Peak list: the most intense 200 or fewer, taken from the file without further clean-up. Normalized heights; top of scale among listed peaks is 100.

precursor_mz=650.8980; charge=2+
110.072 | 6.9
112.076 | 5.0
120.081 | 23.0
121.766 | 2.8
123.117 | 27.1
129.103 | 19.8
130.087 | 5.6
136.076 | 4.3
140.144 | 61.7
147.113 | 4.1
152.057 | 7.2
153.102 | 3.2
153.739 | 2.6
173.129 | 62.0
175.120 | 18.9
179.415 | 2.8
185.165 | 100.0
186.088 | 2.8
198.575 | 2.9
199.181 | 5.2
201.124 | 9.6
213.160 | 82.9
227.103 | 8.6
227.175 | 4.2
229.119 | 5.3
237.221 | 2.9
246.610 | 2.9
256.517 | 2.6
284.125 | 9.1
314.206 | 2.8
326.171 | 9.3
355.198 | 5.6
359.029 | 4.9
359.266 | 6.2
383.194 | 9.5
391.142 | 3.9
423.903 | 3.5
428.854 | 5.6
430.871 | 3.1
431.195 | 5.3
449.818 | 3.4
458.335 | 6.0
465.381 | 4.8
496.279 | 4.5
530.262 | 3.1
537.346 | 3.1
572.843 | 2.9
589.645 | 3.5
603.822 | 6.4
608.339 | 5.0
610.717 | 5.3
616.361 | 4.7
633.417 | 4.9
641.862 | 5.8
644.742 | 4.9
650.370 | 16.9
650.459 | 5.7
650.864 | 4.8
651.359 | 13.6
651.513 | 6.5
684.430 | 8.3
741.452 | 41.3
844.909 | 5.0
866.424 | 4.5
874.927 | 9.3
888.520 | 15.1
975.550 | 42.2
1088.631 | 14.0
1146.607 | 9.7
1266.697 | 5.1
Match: VLLSFGPEVLVK
Estimated confidence: very strong, 99%
PTMs: none
Monoisotopic mass: 1299.7802 Da
Mass error: +0.9 ppm
Explained intensity: 60%
Bonds covered: 8 of 11
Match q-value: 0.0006
Protein match: Uncharacterized protein (A0A913XD70)
Position in protein: 191-202
Species: Exaiptasia diaphana
Observed mass: 1299.781 Da
Peak identities: [(147.113, "y1 +K"), (359.266, "y3 +LV"), (458.335, "y4 +V"), (684.430, "y6 +PE"), (741.452, "y7 +G"), (888.520, "y8 +F"), (975.550, "y9 +S"), (1088.631, "y10 +L"), (213.160, "b2 +VL"), (129.103, "y1-H2O"), (130.087, "y1-NH3"), (185.165, "a2"), (173.129, "int(LS-CO)"), (199.181, "int(LL-CO)"), (201.124, "int(LS)"), (227.103, "int(PE)"), (227.175, "int(LL)"), (229.119, "int(EV)"), (284.125, "int(GPE)"), (314.206, "int(LLS)"), (326.171, "int(PEV)"), (383.194, "int(GPEV)"), (431.195, "int(FGPE)"), (120.081, "immonium F")]

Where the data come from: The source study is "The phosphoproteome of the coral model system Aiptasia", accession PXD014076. The sample originates from Exaiptasia diaphana. Sample conditions: material: whole anemones; extract: TiO2 phosphopeptide enrichment after high pH fractionation. Enzyme used for proteolysis: trypsin. Peaks come from MaxQuant's processed lists, in which most multiply charged fragments are given as 1+.